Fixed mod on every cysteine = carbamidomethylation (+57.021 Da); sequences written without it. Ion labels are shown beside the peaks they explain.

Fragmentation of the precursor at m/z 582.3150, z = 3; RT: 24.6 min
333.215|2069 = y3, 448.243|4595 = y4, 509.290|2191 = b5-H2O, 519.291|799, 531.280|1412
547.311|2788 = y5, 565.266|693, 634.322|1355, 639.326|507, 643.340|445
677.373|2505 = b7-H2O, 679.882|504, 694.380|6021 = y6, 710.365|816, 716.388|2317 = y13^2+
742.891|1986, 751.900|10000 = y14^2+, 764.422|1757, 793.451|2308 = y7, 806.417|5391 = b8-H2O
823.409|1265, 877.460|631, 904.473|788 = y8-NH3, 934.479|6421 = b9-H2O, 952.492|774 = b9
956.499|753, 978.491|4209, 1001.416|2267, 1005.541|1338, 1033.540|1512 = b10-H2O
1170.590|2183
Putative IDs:
1) ELAGRPAEQVFVN[+0.9840]SVK [90%]
PTMs: deamidation on N13 | Formula: C77H125N21O25 | Mass error: +4.4 ppm | Explained intensity: 68% | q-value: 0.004

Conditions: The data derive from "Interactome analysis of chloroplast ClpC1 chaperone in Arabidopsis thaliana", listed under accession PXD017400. Derived from Arabidopsis thaliana. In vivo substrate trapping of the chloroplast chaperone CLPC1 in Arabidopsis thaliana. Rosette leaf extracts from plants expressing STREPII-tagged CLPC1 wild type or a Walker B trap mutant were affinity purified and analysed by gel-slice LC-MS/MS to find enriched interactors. Experimental condition: material: rosette leaf, StrepTactin affinity eluate. Proteolysis was carried out with trypsin. Data were collected on Q Exactive.